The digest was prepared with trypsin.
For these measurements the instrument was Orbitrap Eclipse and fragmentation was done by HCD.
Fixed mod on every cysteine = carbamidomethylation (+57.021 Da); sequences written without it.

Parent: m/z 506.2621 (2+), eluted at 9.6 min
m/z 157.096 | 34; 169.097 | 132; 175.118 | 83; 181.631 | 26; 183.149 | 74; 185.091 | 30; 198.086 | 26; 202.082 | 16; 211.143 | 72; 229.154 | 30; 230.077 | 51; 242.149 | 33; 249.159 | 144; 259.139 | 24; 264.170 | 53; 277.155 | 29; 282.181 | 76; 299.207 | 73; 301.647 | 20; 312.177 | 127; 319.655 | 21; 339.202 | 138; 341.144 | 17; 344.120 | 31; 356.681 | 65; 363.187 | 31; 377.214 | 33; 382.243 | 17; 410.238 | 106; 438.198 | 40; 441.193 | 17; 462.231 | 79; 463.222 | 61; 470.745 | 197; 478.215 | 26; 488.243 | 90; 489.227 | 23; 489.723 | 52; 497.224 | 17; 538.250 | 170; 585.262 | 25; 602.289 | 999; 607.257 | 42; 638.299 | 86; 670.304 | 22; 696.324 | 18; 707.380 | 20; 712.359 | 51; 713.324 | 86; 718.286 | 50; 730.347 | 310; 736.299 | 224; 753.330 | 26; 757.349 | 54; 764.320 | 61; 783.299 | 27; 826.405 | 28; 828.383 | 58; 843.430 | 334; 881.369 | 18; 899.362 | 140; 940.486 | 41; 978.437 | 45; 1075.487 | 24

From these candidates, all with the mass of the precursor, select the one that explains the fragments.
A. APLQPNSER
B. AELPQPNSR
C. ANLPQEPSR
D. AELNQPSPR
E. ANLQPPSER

A

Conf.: confident, 99%
Fragment matches: 169.097 is b2; 175.118 is y1; 183.149 is PL-CO internal; 202.082 is NS internal; 211.143 is PL internal; 242.149 is LQ internal; 264.170 is b3-H2O; 282.181 is b3; 301.647 is y5 2+; 339.202 is PLQ internal; 382.243 is a4; 410.238 is b4; 462.231 is y8-NH3 2+; 470.745 is y8 2+; 585.262 is y5-NH3; 602.289 is y5; 713.324 is y6-NH3; 730.347 is y6; 826.405 is y7-NH3; 843.430 is y7; 940.486 is y8
Another precursor seems to contribute: NDNVPPQDPNDHR (3+, m/z 506.56): 230.077 is b2; 312.177 is y2; 344.120 is b3; 638.299 is y5; 753.330 is y6; 978.437 is y8; 1075.487 is y9